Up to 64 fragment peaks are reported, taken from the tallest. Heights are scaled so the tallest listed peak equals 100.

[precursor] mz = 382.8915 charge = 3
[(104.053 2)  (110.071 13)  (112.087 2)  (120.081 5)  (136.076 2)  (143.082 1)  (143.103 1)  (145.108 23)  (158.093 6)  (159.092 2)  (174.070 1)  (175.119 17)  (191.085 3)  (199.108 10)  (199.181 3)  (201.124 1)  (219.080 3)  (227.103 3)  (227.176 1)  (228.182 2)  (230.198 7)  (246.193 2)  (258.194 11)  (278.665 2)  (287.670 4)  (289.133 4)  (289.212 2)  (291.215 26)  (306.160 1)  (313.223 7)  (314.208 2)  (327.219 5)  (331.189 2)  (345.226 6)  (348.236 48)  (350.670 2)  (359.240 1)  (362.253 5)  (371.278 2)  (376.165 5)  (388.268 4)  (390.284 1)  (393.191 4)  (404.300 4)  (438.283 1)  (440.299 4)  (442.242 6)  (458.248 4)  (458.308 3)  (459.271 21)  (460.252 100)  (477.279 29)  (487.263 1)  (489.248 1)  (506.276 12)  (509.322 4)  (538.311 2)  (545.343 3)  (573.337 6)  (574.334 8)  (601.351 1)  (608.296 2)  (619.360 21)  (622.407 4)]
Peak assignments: 145.108 = cleaved tag | 199.108 = int(PE-CO) | 227.103 = int(PE) | 230.198 = a1 | 258.194 = b1 | 278.665 = y4-H2O++ | 287.670 = y4++ | 291.215 = y1 | 327.219 = b2-H2O | 345.226 = b2 | 348.236 = y2 | 442.242 = b3-H2O | 459.271 = y3-H2O | 460.252 = b3 | 477.279 = y3 | 545.343 = a4 | 573.337 = b4 | 574.334 = y4
ID: [iTRAQ4plex]-LSDIPEGK[iTRAQ4plex] (99%)
PTMs: an iTRAQ 4-plex tag on the N-terminus and an iTRAQ 4-plex tag on K8; Elemental formula: C45[13C]6H87N11[15N]2O16; Theoretical neutral mass: 1145.6536 Da; Mass error: -0.8 ppm; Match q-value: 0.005; Protein match: Cytochrome b-c1 complex subunit Rieske, mitochondrial (Uqcrfs1, Q9CR68); Precursor neutral mass: 1145.653 Da

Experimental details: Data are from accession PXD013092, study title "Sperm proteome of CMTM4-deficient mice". The sample was prepared from Mus musculus. Sample details: material: sperm; itraq mix: Cmtm4 knockout and wild type. The sample was digested using trypsin. Spectrometer: Q Exactive.